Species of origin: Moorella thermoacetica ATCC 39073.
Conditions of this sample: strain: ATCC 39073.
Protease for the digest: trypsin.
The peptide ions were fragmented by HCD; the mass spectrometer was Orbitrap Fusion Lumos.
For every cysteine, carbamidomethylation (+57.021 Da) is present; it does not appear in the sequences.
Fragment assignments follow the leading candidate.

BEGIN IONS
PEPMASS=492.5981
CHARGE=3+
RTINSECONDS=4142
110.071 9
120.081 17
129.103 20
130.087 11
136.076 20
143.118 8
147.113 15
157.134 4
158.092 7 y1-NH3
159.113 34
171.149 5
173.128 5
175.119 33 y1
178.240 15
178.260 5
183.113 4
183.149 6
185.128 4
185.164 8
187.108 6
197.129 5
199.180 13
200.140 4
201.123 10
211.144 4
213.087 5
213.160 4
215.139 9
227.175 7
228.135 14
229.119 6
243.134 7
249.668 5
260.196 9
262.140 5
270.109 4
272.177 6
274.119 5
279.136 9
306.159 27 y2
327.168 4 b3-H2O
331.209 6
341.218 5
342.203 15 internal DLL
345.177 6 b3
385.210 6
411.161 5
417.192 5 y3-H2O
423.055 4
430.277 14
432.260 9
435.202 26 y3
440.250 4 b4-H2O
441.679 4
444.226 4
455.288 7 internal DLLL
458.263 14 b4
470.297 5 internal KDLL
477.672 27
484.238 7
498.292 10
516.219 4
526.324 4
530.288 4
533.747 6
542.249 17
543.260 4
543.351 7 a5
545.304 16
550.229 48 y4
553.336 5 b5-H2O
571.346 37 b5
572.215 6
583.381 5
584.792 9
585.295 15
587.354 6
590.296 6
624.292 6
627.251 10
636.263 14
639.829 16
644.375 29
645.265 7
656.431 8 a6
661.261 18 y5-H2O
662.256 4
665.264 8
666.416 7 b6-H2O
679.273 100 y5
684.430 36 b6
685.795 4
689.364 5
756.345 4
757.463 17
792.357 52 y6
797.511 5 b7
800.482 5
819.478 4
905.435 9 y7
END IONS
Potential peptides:
#1 TKDLLLLEDEMR, 0.99
PTMs: none
Molecular formula: C63H110N16O22S
Calculated monoisotopic mass: 1474.7701 Da
Mass error: +1.6 ppm
Intensity explained: 42%